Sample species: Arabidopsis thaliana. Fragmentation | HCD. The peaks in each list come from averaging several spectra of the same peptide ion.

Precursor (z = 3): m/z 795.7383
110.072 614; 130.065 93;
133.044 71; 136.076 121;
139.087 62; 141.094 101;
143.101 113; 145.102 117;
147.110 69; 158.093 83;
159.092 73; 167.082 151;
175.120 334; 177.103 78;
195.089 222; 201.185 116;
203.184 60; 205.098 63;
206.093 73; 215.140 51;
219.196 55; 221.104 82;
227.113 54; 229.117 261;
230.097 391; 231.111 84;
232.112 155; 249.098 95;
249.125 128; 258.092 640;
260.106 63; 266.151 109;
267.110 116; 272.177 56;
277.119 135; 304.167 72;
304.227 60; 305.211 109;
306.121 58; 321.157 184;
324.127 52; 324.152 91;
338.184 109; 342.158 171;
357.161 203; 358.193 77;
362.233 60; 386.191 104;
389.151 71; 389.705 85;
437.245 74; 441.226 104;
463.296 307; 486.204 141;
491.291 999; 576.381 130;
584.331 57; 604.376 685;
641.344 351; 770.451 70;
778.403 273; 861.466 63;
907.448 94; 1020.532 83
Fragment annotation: 175.120 y(1) | 338.184 y(2) | 641.344 y(5) | 778.403 y(6) | 389.705 y(6) 2+ | 907.448 y(7) | 1020.532 y(8) | 491.291 b(1) | 604.376 b(2) | 861.466 b(4) | 158.093 y(1)-NH3 | 321.157 y(2)-NH3 | 463.296 a(1) | 576.381 a(2) | 177.103 internal-GF-CO | 195.089 internal-HG | 205.098 internal-GF | 229.117 internal-VE | 230.097 internal-PC[+57.0215]-CO | 232.112 internal-C[+57.0215]V-CO | 249.098 internal-EH-H2O | 249.125 internal-EF-CO | 258.092 internal-PC[+57.0215] | 260.106 internal-C[+57.0215]V | 267.110 internal-EH | 277.119 internal-EF | 304.167 internal-GFV | 306.121 internal-EHG-H2O | 324.127 internal-EHG | 342.158 internal-HGF | 357.161 internal-PC[+57.0215]V | 389.151 internal-C[+57.0215]VE | 441.226 internal-HGFV | 486.204 internal-PC[+57.0215]VE | 110.072 Imm-H | 133.044 Imm-C(cam) | 136.076 Imm-Y | 159.092 Imm-W | 305.211 cleaved tag
Candidate sequences:
#1 [+304.2054]-WIPC[+57.0215]VEFELEHGFVYR	0.99
Matched intensity: 80%
Bonds covered: 9 of 15
Order taken from the database: P3-C4, V5-E8, G12-V14